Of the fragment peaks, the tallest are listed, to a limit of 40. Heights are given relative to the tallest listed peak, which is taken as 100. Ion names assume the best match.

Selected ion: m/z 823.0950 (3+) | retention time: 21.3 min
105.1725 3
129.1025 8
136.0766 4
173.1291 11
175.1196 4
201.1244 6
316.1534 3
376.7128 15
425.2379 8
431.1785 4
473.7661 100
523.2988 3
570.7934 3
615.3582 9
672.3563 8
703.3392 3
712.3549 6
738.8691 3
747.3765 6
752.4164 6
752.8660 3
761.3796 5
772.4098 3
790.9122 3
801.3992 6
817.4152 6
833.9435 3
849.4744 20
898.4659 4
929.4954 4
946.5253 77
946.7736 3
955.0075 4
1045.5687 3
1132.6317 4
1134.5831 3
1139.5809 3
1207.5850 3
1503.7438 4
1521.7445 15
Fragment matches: [(175.1196, "y1 +R"), (615.3582, "y6"), (752.4164, "y7 +H"), (376.7128, "y7(2+)"), (849.4744, "y8 +P"), (425.2379, "y8(2+)"), (946.5253, "y9 +P"), (473.7661, "y9(2+)"), (523.2988, "y10(2+) +V"), (1132.6317, "y11 +S"), (833.9435, "y15(2+)"), (898.4659, "y16(2+) +E"), (955.0075, "y17(2+) +I"), (201.1244, "b2 +SL"), (316.1534, "b3 +D"), (431.1785, "b4 +D"), (672.3563, "b6 +KI"), (801.3992, "b7 +E"), (929.4954, "b8 +K"), (1207.5850, "b10 +DY"), (1521.7445, "b13 +QSV"), (761.3796, "b13(2+)"), (703.3392, "b12-NH3(2+)"), (1503.7438, "b13-H2O"), (752.8660, "b13-NH3(2+)"), (173.1291, "a2"), (817.4152, "prec-NH3(3+)"), (136.0766, "Y immonium")]
Candidate: SLDDKIEKDYQSVPPHGGNLVR, 99%
Mods: none; Molecular formula: C107H171N31O36; Calculated monoisotopic mass: 2466.2503 Da; Explained intensity: 88%; Bond coverage: 15 of 21; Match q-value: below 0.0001; From protein: threonine-phosphate decarboxylase (SAMN02745219_00364, A0A1M6BB02); Precursor neutral mass: 2466.263 Da; Order not fixed by the main ion series: S1-L2, D9-Y10, G17-V21

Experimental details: The sample analysed here came from Desulfofundulus sp. TPOSR. Conditions of this sample: strain: TPOSR (DSM 110707); genome: GCF_011393055.1; material: cells; treatment: lactate (20 mM) as electron donor; time: mid-exponential phase. Protein cleavage by trypsin. Acquisition details: instrument Orbitrap Exploris 480, fragmentation HCD.